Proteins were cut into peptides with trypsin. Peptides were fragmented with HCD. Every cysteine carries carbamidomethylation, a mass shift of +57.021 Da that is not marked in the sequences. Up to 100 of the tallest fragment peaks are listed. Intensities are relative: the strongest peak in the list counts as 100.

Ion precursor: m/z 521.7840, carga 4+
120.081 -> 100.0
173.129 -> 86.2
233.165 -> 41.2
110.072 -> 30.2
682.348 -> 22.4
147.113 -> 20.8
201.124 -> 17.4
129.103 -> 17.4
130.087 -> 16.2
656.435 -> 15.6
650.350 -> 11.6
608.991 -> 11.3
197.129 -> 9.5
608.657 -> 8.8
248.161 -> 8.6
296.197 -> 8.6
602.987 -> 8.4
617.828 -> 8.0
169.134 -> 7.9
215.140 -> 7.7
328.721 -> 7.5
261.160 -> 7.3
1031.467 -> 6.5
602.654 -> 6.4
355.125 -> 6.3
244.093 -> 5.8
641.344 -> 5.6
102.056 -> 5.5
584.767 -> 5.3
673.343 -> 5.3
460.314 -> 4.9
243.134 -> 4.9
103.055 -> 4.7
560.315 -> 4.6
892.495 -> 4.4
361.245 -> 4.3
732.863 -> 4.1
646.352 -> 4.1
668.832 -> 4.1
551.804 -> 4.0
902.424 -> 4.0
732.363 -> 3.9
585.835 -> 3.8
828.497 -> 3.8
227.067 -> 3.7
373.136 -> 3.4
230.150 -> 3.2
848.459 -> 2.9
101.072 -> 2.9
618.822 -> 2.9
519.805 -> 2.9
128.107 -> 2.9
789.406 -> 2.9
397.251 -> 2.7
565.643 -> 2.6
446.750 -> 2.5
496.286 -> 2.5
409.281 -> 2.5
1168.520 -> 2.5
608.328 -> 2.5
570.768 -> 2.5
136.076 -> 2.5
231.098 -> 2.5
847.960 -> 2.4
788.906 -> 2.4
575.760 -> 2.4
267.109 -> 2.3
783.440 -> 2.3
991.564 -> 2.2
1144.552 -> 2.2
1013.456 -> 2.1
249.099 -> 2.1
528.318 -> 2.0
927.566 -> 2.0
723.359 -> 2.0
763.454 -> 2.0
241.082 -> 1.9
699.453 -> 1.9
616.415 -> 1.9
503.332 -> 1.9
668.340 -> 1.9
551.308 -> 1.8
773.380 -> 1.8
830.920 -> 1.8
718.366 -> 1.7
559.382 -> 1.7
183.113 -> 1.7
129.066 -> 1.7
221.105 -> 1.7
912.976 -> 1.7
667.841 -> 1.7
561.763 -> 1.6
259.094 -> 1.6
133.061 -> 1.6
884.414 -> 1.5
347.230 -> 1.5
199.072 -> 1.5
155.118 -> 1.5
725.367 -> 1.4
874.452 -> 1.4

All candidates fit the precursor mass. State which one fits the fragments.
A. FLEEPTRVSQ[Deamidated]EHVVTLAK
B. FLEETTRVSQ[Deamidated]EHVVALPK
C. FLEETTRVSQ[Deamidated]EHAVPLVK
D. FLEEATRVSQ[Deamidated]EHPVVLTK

Answer: D
Ion types: b and y; matched: 7 for A, 7 for B, 7 for C and 14 for D.

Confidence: very high, 98%
Marked peaks:
102.056,imm(E)
110.072,imm(H)
120.081,imm(F)
129.103,y1-18
130.087,y1-17
147.113,y1
169.134,internal-PV-28
197.129,internal-PV
215.140,internal-LT
230.150,y2-18
231.098,internal-EE-28
233.165,a2
241.082,internal-EE-18
243.134,internal-LE
248.161,y2
249.099,internal-EH-18
259.094,internal-EE
261.160,b2
267.109,internal-EH
296.197,internal-PVV
328.721,y6(2+)
361.245,y3
397.251,y7(2+)
409.281,internal-PVVL
460.314,y4
559.382,y5
565.643,y15(3+)
608.657,y16(3+)
608.991,y16(3+) 13C
646.352,y17(3+)
656.435,y6
783.440,y14(2+)
847.960,y15(2+)
848.459,y15(2+) 13C